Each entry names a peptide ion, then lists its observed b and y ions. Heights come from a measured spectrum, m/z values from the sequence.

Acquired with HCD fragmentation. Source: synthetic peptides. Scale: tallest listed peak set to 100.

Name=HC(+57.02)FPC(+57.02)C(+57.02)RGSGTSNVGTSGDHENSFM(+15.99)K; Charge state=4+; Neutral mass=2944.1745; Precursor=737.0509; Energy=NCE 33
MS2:
147.113 → 27 y1;
294.148 → 21 y2;
298.097 → 100 b2;
441.217 → 7 y3;
445.165 → 32 b3;
454.700 → 25 y7 2+;
540.724 → 9 y9 2+;
584.240 → 9 y10 2+;
634.764 → 9 y11 2+;
642.292 → 12 y5;
663.275 → 13 y12 2+;
704.271 → 22 b12 2+;
725.623 → 7 b20 3+;
761.293 → 99 b13 2+;
768.637 → 7 b21 3+;
771.334 → 9 y6;
806.652 → 27 b22 3+;
810.827 → 27 b14 2+;
813.347 → 26 y15 2+;
834.346 → 14 y23 3+;
835.662 → 22 b23 3+;
839.338 → 20 b15 2+;
883.369 → 31 y24 3+;
908.393 → 11 y7;
936.712 → 17 y25 3+;
1019.402 → 16 b19 2+;
1080.442 → 12 y9;
1325.543 → 18 y12
//

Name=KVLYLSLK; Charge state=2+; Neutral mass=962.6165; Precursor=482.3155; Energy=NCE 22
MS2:
147.113 → 12 y1;
228.171 → 15 b2;
260.197 → 3 y2;
341.255 → 5 b3;
347.229 → 7 y3;
418.268 → 1 y7 2+;
460.313 → 7 y4;
504.318 → 2 b4;
617.402 → 4 b5;
623.376 → 20 y5;
704.434 → 3 b6;
736.460 → 100 y6;
817.518 → 11 b7;
835.529 → 84 y7
//

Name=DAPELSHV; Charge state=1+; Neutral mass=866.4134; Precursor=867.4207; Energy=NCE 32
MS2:
255.145 → 100 y2;
284.124 → 7 b3;
342.177 → 65 y3;
413.167 → 27 b4;
455.261 → 22 y4;
526.251 → 12 b5;
584.304 → 4 y5;
613.283 → 10 b6;
681.357 → 62 y6;
750.342 → 16 b7;
752.394 → 21 y7
//

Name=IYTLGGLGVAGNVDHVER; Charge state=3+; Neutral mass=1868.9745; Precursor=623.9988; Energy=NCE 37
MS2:
175.119 → 56 y1;
270.648 → 5 y4 2+;
277.155 → 46 b2;
304.162 → 13 y2;
328.162 → 3 y5 2+;
378.202 → 22 b3;
403.230 → 16 y3;
434.717 → 2 y7 2+;
463.228 → 9 y8 2+;
498.746 → 26 y9 2+;
540.289 → 93 y4;
548.281 → 5 y10 2+;
576.791 → 14 y11 2+;
633.333 → 3 y12 2+;
655.316 → 34 y5;
690.355 → 6 y14 2+;
746.897 → 2 y15 2+;
754.384 → 16 y6;
868.427 → 15 y7;
925.449 → 69 y8;
996.486 → 100 y9;
1095.554 → 15 y10;
1152.576 → 44 y11;
1379.703 → 13 y14
//

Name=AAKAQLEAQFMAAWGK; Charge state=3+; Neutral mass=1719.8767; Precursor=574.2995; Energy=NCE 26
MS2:
143.081 → 7 b2;
147.113 → 3 y1;
204.134 → 17 y2;
235.640 → 2 b5 2+;
292.182 → 3 b6 2+;
332.168 → 7 y6 2+;
342.214 → 3 b4;
356.703 → 20 b7 2+;
390.214 → 26 y3;
392.222 → 18 b8 2+;
405.702 → 9 y7 2+;
456.251 → 10 b9 2+;
461.251 → 27 y4;
470.272 → 22 b5;
529.785 → 14 b10 2+;
532.288 → 67 y5;
583.356 → 27 b6;
595.305 → 3 b11 2+;
663.328 → 86 y6;
712.399 → 42 b7;
725.861 → 3 y13 2+;
783.436 → 24 b8;
789.909 → 7 y14 2+;
810.397 → 100 y7;
911.495 → 36 b9;
938.455 → 20 y8;
1009.492 → 19 y9;
1058.563 → 10 b10;
1138.535 → 2 y10;
1331.678 → 2 b13
//

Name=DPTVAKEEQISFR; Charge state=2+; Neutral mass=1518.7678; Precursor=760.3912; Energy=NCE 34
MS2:
175.119 → 14 y1;
213.087 → 18 b2;
314.135 → 57 b3;
322.187 → 5 y2;
371.193 → 1 b7 2+;
409.219 → 18 y3;
413.203 → 12 b4;
484.240 → 16 b5;
518.775 → 16 y8 2+;
522.303 → 8 y4;
554.293 → 20 y9 2+;
603.828 → 18 y10 2+;
612.335 → 1 b6;
650.362 → 20 y5;
654.351 → 17 y11 2+;
702.878 → 100 y12 2+;
741.378 → 3 b7;
779.405 → 30 y6;
870.420 → 2 b8;
908.447 → 59 y7;
998.479 → 1 b9;
1036.542 → 48 y8;
1107.579 → 82 y9;
1206.648 → 18 y10;
1307.695 → 10 y11
//

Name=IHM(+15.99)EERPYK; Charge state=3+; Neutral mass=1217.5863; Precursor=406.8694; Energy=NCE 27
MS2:
147.113 → 14 y1;
251.150 → 39 b2;
282.169 → 4 y4 2+;
310.176 → 3 y2;
346.690 → 32 y5 2+;
398.186 → 5 b3;
406.690 → 7 b6 2+;
411.211 → 6 y6 2+;
455.216 → 4 b7 2+;
484.729 → 54 y7 2+;
527.228 → 7 b4;
536.748 → 12 b8 2+;
553.258 → 100 y8 2+;
563.330 → 3 y4;
692.373 → 7 y5;
821.415 → 10 y6;
968.451 → 4 y7
//

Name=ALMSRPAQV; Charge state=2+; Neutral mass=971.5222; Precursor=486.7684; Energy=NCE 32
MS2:
118.086 → 6 y1;
185.128 → 23 b2;
246.145 → 4 y2;
317.182 → 2 y3;
414.235 → 7 y4;
559.302 → 7 b5;
570.336 → 5 y5;
657.368 → 41 y6;
727.392 → 5 b7;
788.408 → 100 y7;
855.451 → 7 b8;
901.492 → 3 y8
//

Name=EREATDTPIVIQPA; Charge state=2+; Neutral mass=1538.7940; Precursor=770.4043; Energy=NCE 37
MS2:
187.108 → 100 y2;
286.151 → 4 b2;
402.180 → 9 b7 2+;
415.194 → 4 b3;
450.707 → 11 b8 2+;
507.249 → 3 b9 2+;
702.305 → 40 b6;
803.353 → 28 b7;
1013.490 → 36 b9;
1112.558 → 33 b10;
1225.642 → 10 b11;
1353.701 → 12 b12
//

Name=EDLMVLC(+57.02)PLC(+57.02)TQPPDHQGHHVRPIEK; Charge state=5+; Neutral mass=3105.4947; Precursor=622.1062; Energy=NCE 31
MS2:
147.113 → 6 y1;
245.077 → 7 b2;
358.161 → 18 b3;
439.764 → 3 y7 2+;
446.578 → 1 y11 3+;
486.292 → 3 y4;
508.293 → 2 y8 2+;
517.271 → 2 y13 3+;
549.622 → 19 y14 3+;
588.270 → 29 b5;
592.308 → 2 y15 3+;
600.833 → 4 y10 2+;
625.991 → 2 y16 3+;
642.393 → 3 y5;
669.363 → 13 y11 2+;
679.334 → 15 y17 3+;
701.354 → 10 b6;
717.029 → 3 y18 3+;
726.876 → 6 y12 2+;
741.462 → 3 y6;
749.380 → 40 y19 3+;
775.403 → 15 y13 2+;
802.723 → 3 y20 3+;
823.929 → 100 y14 2+;
861.384 → 3 b7;
878.521 → 4 y7;
938.482 → 11 y16 2+;
1018.498 → 17 y17 2+;
1072.601 → 3 y9;
1075.040 → 3 y18 2+;
1337.719 → 3 y11
//

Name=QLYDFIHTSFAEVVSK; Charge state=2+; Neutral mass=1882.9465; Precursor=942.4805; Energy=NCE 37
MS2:
147.113 → 42 y1;
234.145 → 100 y2;
242.150 → 46 b2;
333.213 → 32 y3;
405.213 → 16 b3;
432.282 → 16 y4;
520.240 → 13 b4;
552.788 → 5 y10 2+;
553.269 → 9 b9 2+;
561.324 → 6 y5;
632.361 → 6 y6;
667.309 → 11 b5;
866.462 → 17 y8;
917.452 → 6 b7;
967.509 → 14 y9;
1018.499 → 5 b8;
1104.568 → 16 y10;
1452.679 → 5 b12
//

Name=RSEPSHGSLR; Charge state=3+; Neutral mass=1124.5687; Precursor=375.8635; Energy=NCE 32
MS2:
175.119 → 53 y1;
244.140 → 7 b2;
285.161 → 37 y5 2+;
328.677 → 6 y6 2+;
373.183 → 65 b3;
375.235 → 8 y3;
377.204 → 7 y7 2+;
432.257 → 100 y4;
557.268 → 37 b5;
569.315 → 22 y5;
656.347 → 8 y6;
753.400 → 7 y7
//

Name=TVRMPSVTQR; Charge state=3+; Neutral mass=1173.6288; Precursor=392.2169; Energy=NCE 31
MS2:
175.119 → 46 y1;
179.116 → 17 b3 2+;
201.123 → 16 b2;
202.616 → 3 y3 2+;
244.636 → 8 b4 2+;
303.178 → 22 y2;
344.193 → 3 y6 2+;
357.224 → 47 b3;
386.213 → 3 b7 2+;
404.225 → 100 y3;
487.764 → 42 y8 2+;
488.265 → 45 b4;
503.294 → 35 y4;
537.298 → 20 y9 2+;
590.326 → 24 y5;
672.350 → 37 b6;
687.378 → 20 y6;
771.418 → 4 b7;
818.419 → 3 y7
//